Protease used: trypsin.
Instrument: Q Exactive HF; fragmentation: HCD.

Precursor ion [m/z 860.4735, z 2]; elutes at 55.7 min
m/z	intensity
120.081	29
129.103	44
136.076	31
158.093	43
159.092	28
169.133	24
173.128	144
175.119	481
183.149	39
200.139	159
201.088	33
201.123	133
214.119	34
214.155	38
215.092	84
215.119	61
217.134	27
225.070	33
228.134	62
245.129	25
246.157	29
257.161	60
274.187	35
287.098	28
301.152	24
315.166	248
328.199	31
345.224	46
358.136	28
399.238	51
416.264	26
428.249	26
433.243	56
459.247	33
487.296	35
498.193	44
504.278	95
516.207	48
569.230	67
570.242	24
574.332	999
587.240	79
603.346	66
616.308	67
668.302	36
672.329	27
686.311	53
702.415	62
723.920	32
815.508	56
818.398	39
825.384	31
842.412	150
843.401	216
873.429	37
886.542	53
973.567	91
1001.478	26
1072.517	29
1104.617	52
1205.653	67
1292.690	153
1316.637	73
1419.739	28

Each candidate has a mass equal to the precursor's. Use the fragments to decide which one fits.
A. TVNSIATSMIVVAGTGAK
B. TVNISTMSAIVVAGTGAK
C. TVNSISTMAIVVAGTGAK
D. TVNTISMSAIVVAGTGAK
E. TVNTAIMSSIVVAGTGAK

B, namely TVNISTMSAIVVAGTGAK.

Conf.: confident
Peak identities: 129.103 y1-H2O+ | 173.128 a2+ | 200.139 y2-H2O+ | 201.123 b2+ | 228.134 VAG internal | 257.161 y3-H2O+ | 315.166 b3+ | 428.249 b4+ | 433.243 y5+ | 504.278 y6+ | 603.346 y7+ | 702.415 y8+ | 815.508 y9+ | 886.542 y10+ | 973.567 y11+ | 1104.617 y12+ | 1205.653 y13+ | 1292.690 y14+